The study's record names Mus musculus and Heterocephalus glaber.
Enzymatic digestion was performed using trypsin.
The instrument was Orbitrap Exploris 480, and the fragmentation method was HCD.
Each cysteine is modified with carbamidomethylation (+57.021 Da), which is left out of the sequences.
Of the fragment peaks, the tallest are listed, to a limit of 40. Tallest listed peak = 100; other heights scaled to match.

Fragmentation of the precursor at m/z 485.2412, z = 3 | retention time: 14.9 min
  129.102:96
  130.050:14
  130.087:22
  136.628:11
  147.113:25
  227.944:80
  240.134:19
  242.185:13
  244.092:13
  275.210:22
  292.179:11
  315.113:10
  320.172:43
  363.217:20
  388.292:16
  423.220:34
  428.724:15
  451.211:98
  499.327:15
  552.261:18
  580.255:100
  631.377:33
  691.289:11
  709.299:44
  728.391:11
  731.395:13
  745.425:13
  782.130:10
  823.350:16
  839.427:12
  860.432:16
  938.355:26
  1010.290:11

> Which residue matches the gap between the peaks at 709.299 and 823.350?
The observed gap, 114.051, agrees with the residue mass of asparagine (N), 114.043.

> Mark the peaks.
147.113  y1 +K
275.210  y2 +K
388.292  y3 +L
631.377  y5 +DQ
745.425  y6 +N
320.172  b2 +RY
451.211  b3 +M
580.255  b4 +E
709.299  b5 +E
823.350  b6 +N
938.355  b7 +D
129.102  y1-18
130.087  y1-17
499.327  y4-17
728.391  y6-17
428.724  y7-18^2
691.289  b5-18
292.179  a2
423.220  a3
552.261  a4
242.185  LK internal
244.092  EN internal

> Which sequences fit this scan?
* RYMEENDQLKK - confident

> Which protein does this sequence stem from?
B-cell receptor-associated protein (Bcap31, A0AAX6SFM9, Heterocephalus glaber), residues 171 to 181.

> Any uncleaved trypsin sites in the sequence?
Yes, 2; the enzyme did not cut after R1 and K10.